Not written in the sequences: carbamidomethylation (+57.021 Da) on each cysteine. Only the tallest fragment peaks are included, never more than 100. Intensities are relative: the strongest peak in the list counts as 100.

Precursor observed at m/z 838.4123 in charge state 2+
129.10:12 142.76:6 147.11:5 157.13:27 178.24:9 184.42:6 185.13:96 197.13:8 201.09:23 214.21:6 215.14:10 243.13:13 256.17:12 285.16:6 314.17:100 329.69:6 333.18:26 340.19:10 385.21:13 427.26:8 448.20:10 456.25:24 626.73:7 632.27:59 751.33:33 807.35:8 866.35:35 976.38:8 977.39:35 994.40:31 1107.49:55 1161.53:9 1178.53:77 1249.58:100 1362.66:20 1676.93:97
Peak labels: y1 +K 147.11, y3 +GE 333.18, y4 +D 448.20, y6 +TW(+15.99) 751.33, y7 +D 866.35, y8 +Q 994.40, y9 +L 1107.49, y10 +A 1178.53, y11 +A 1249.58, y12 +I 1362.66, b2 +IA 185.13, b3 +E 314.17, b4 +I 427.26, y1-H2O 129.10, y5-H2O 632.27, y8-NH3 977.39, a2 157.13, internal AE 201.09, internal EI-CO 215.14, internal EI 243.13, internal IAA 256.17, internal AEIA 385.21
Peptide: IAEIAALQDTW(+15.99)DGEK - 75%
Precursor neutral mass: 1674.810 Da

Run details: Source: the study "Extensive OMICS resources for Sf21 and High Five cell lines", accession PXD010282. Species in the dataset: Spodoptera frugiperda and Trichoplusia ni. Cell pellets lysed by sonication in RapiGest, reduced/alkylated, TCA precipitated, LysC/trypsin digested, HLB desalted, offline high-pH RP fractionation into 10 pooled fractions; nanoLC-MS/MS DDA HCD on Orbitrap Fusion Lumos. The digest was prepared with trypsin. Fragments with a clear isotope pattern were recalculated as singly charged ions.